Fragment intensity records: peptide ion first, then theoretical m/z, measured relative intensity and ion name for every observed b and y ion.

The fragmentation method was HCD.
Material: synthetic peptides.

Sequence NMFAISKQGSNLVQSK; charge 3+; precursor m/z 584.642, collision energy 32
147.113 350 y1
234.145 290 y2
246.091 460 b2
362.203 220 y3
393.159 450 b3
461.272 210 y4
464.196 80 b4
480.759 10 y9^2
544.807 210 y10^2
574.356 70 y5
577.280 10 b5
588.323 669 y11^2
644.865 420 y12^2
680.383 719 y13^2
688.399 70 y6
753.917 999 y14^2
775.431 80 y7
819.438 60 y15^2
832.452 380 y8
960.511 290 y9
1088.606 60 y10
1175.638 160 y11
1288.722 30 y12

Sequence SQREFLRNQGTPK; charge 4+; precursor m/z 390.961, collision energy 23
122.586 20 y2^2
147.113 90 y1
186.603 50 b3^2
216.098 110 b2
244.166 559 y2
251.124 80 b4^2
324.659 40 b5^2
344.518 10 b8^3
345.213 70 y3
354.201 20 y9^3
372.199 130 b3
381.201 10 b6^2
387.204 250 b9^3
400.722 200 y7^2
402.235 70 y4
406.211 40 b10^3
439.893 50 b11^3
449.249 999 y11^3
457.264 639 y8^2
459.251 30 b7^2
472.244 50 b12^3
491.936 969 y12^3
501.242 150 b4
516.273 220 b8^2
530.293 30 y5
530.799 260 y9^2
580.302 90 b9^2
595.320 80 y10^2
608.813 230 b10^2
644.336 30 y6
648.310 80 b5
659.337 80 b11^2

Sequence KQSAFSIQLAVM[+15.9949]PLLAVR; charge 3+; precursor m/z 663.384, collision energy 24
175.119 40 y1
274.187 30 y2
334.726 150 y6^2
345.224 70 y3
381.711 30 b7^2
408.244 180 y7^2
415.230 30 b4
445.740 130 b8^2
457.778 140 y8^2
493.297 80 y9^2
502.282 240 b9^2
537.801 310 b10^2
549.839 50 y10^2
562.298 60 b5
571.393 20 y5
587.335 180 b11^2
613.868 40 y11^2
649.330 80 b6
660.853 140 b12^2
668.445 999 y6
762.414 100 b7
765.921 10 b14^2
815.481 400 y7
890.473 160 b8
914.549 250 y8
985.586 140 y9
1003.557 70 b9
1074.594 150 b10
1098.670 60 y10
1173.663 60 b11
1320.698 30 b12

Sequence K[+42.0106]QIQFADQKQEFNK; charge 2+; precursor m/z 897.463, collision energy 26
147.113 40 y1
261.156 330 y2
299.171 999 b2
408.224 220 y3
412.255 599 b3
537.267 80 y4
540.314 220 b4
665.325 180 y5
687.382 60 b5
748.381 330 y12^2
758.420 90 b6
793.420 100 y6
812.410 170 y13^2
824.410 70 b13^2
873.446 210 b7
921.479 380 y7
1001.505 60 b8
1036.506 240 y8
1107.543 619 y9
1254.611 669 y10
1382.670 410 y11
1386.701 170 b11
1495.754 440 y12

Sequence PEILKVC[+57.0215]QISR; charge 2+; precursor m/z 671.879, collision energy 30
175.119 110 y1
227.103 969 b2
262.151 80 y2
340.187 859 b3
375.235 20 y3
445.747 170 y7^2
453.271 260 b4
502.289 140 y8^2
503.294 80 y4
541.307 10 b9^2
558.832 400 y9^2
581.366 130 b5
623.353 200 y10^2
663.324 649 y5
680.434 140 b6
762.393 999 y6
890.488 999 y7
1003.572 739 y8
1081.607 40 b9
1116.656 320 y9
1245.698 70 y10